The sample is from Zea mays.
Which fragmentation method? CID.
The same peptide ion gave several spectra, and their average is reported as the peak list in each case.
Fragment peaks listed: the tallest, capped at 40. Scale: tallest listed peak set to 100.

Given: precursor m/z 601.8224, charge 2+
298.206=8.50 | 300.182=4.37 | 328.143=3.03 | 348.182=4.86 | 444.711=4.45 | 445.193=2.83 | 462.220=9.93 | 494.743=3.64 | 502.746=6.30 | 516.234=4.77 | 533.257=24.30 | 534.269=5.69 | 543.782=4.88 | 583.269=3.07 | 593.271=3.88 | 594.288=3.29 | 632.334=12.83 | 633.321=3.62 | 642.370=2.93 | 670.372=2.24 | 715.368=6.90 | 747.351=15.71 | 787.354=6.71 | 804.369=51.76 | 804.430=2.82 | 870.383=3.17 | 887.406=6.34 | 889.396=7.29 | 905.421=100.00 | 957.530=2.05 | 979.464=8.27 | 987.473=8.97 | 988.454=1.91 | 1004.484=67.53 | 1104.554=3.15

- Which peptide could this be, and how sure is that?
    VVVTGDVANNSK: near certain, 99%

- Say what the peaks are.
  {"y3": 348.182, "y4": 462.220, "y5": 533.257, "y6": 632.334, "y7": 747.351, "y8": 804.369, "y9": 905.421, "y10": 1004.484, "y10^2": 502.746, "b3": 298.206, "b7": 670.372, "y4-NH3": 445.193, "y5-NH3": 516.234, "y8-NH3": 787.354, "y9-H2O": 887.406, "y10-NH3": 987.473, "a7": 642.370, "internal VVT": 300.182, "y5 13C": 534.269}

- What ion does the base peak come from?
  m/z 905.421 is assigned as y9, that is, the last 9 residues (TGDVANNSK), charge 1+.